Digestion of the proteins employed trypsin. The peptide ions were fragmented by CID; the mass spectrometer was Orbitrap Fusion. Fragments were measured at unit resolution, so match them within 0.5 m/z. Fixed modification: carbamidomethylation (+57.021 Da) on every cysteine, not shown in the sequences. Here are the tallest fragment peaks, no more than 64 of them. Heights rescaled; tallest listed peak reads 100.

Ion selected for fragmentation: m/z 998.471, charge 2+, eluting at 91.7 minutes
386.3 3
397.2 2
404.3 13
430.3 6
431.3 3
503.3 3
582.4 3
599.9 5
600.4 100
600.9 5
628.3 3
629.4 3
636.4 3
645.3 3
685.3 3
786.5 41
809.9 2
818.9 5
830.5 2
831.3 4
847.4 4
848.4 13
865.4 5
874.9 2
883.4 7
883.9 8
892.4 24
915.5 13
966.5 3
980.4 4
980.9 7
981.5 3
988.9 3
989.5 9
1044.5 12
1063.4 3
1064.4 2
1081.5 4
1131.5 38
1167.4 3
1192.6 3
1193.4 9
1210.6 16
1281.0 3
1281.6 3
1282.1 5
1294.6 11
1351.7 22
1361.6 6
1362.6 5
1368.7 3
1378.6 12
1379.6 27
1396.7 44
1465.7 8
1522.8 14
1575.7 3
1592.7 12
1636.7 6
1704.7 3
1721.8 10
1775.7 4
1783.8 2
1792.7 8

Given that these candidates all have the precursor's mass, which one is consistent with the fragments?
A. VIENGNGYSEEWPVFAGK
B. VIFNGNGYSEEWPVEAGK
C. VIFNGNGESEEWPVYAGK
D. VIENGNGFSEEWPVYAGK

The answer is B, VIFNGNGYSEEWPVEAGK. Looking at matched b and y ions, we get 9 for A, 23 for B, 13 for C and 7 for D.

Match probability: 0.99
Annotated peaks: 404.3: y4, 600.4: y6, 786.5: y7, 915.5: y8, 1044.5: y9, 1131.5: y10, 1294.6: y11, 1351.7: y12, 1465.7: y13, 1522.8: y14, 1636.7: y15, 818.9: y15 2+, 1783.8: y16, 892.4: y16 2+, 645.3: b6, 865.4: b8, 1081.5: b10, 1210.6: b11, 1396.7: b12, 1592.7: b14, 1721.8: b15, 1792.7: b16, 386.3: y4-H2O, 582.4: y6-H2O, 628.3: b6-NH3, 685.3: b7-NH3, 847.4: b8-H2O, 848.4: b8-NH3, 1192.6: b11-H2O, 1193.4: b11-NH3, 1378.6: b12-H2O, 1379.6: b12-NH3, 1575.7: b14-NH3, 1704.7: b15-NH3, 1775.7: b16-NH3, 1368.7: a12, 989.5: precursor-H2O 2+